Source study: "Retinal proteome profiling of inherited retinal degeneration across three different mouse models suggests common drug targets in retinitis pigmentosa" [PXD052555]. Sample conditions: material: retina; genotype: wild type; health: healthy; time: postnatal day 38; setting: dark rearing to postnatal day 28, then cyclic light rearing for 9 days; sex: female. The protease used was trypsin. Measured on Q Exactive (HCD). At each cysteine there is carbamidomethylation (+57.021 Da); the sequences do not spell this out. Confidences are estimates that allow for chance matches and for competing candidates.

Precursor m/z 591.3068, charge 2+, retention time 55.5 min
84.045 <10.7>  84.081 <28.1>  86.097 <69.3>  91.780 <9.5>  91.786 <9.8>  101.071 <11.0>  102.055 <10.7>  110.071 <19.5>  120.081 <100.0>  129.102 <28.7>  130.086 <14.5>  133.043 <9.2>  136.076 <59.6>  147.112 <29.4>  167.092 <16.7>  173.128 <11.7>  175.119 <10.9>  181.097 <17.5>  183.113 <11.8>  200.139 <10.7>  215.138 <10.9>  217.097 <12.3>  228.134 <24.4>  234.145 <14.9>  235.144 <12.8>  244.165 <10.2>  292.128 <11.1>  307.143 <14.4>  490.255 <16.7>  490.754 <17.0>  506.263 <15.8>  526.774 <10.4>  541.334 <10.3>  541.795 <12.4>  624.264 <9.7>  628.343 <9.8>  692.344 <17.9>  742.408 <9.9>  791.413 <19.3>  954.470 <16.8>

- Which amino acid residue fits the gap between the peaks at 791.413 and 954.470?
  That is a gap of 163.057, so it matches tyrosine (Y) (residue mass 163.063).

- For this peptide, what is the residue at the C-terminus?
  Lysine, i.e. K.

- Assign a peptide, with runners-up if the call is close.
  GAVYVSEELSK
Confidence in the match: near certain, 99%

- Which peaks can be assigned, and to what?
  [(147.112, "y1"), (234.145, "y2"), (692.344, "y6"), (791.413, "y7"), (954.470, "y8"), (228.134, "b3"), (129.102, "y1-H2O"), (130.086, "y1-NH3"), (101.071, "a2"), (200.139, "a3"), (84.045, "Imm-E-H2O"), (84.081, "Imm-K-NH3"), (86.097, "Imm-L/I"), (102.055, "Imm-E"), (136.076, "Imm-Y")]